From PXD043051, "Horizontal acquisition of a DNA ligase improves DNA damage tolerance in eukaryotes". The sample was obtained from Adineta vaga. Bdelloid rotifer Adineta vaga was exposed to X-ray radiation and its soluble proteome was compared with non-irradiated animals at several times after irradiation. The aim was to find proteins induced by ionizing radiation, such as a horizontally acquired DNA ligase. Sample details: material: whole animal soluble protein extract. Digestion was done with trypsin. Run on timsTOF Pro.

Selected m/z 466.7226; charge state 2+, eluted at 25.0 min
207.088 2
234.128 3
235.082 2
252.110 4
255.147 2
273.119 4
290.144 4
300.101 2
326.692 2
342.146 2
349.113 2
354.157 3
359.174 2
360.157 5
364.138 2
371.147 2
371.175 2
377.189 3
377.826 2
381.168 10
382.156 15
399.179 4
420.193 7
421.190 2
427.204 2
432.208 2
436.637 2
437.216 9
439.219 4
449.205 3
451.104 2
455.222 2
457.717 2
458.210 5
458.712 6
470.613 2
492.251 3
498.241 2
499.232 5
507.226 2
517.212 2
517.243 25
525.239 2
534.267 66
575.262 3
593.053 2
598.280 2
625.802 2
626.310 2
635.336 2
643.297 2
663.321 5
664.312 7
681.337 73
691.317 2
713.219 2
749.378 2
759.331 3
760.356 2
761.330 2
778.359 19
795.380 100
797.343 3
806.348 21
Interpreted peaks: {"y2 +DR": 290.144, "y3 +F": 437.216, "y4 +P": 534.267, "y5 +F": 681.337, "y6 +N": 795.380, "b2 +HN": 252.110, "b3 +F": 399.179, "b5 +PF": 643.297, "y2-NH3": 273.119, "y3-NH3": 420.193, "y4-NH3": 517.243, "y5-H2O": 663.321, "y5-NH3": 664.312, "y6-NH3": 778.359, "b2-NH3": 235.082, "b3-H2O": 381.168, "b3-NH3": 382.156, "precursor-H2O++": 457.717, "precursor-NH3++": 458.210, "int NFP": 359.174, "int PFD": 360.157, "int FPFD": 507.226, "precursor-NH3++ isotope": 458.712}
Top hit: HNFPFDR (confident, 99%)
Modified residues: none; Elemental formula: C43H57N13O11; Error: +0.6 ppm; Explained intensity: 77%; Backbone bonds with an ion: 5 of 6; Stretches of unproven order: D6-R7